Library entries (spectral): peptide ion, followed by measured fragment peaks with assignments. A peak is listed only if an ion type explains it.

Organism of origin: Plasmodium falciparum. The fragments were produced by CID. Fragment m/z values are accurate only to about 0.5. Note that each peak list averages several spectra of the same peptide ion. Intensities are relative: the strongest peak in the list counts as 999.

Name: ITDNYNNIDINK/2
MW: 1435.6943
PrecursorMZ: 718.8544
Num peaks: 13
261.21 318 y(2)
374.33 285 y(3)
489.25 696 y(4)
602.47 302 y(5)
662.61 323 y(11)(2+)
709.70 934 p-H2O(2+)
818.27 246 b(7)-NH3
830.44 999 y(7)
931.33 506 b(8)-NH3
948.45 222 b(8)
1159.43 187 b(10)-NH3
1222.48 551 y(10)
1223.48 201 y(10) M+1
Confidence: confident, 99%